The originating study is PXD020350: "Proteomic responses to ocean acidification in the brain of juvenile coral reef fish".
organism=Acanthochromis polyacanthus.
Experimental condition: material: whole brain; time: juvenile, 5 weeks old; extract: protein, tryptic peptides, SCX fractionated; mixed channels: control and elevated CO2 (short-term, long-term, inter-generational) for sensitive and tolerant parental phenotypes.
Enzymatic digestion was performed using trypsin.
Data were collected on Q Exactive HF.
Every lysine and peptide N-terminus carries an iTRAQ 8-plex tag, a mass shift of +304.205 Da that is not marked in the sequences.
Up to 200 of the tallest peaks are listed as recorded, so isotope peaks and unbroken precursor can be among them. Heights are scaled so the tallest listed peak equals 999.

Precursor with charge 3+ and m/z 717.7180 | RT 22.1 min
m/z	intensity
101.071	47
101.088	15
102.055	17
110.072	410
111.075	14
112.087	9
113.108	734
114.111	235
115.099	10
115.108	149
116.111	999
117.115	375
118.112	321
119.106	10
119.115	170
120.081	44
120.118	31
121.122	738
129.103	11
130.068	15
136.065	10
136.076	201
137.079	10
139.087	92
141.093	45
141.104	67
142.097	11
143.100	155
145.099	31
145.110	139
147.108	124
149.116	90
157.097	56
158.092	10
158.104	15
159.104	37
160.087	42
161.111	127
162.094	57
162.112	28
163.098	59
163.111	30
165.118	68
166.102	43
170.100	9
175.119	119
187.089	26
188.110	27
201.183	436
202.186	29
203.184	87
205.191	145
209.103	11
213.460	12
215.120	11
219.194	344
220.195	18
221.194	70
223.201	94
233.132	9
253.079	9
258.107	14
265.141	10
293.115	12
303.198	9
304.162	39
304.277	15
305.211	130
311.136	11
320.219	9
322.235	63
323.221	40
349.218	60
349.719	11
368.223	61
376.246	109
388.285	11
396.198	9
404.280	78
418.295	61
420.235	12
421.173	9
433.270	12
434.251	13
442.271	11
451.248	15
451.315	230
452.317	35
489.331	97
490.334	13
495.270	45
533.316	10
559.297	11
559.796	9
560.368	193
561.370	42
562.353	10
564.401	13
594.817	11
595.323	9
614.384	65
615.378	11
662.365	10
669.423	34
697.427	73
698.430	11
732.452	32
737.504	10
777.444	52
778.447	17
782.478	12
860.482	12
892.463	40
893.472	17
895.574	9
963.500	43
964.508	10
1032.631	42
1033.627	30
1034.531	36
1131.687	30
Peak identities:
ion	m/z
tag reporter	116.111
tag reporter	121.122
tag reporter	113.108
H immonium	110.072
tag reporter	117.115
tag reporter	118.112
tag reporter	114.111
y1	451.315
Y immonium	136.076
b3	560.368
tag reporter	119.115
tag reporter	115.108
cleaved tag	305.211
b1	376.246
b2	489.331
b4	697.427
y2	614.384
b4^2	349.218
y3	777.444
Q immonium	101.071
b6^2	495.270
y5	963.500
b3 M+1	561.370
y4	892.463
y6	1034.531
y1 M+1	452.317
tag reporter	120.118
y3 M+1	778.447
E immonium	102.055
y4 M+1	893.472
H immonium M+1	111.075
internal-AAD	258.107
b2 M+1	490.334
b5	860.482
b7^2	559.297
b4 M+1	698.430
b8^2	594.817
b4^2 M+1	349.719
Y immonium M+1	137.079
tag reporter	119.106
y5 M+1	964.508
internal-YEQ	421.173
b7^2 M+1	559.796
b8^2 M+1	595.323
Proposed peptide: AIAHYEQAADYYK (99%)
Mods: only the fixed ones
Elemental formula: C85[13C]14H147N23[15N]2O28
Calculated monoisotopic mass: 2150.1258 Da
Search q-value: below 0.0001
Order not shown by the fragments: none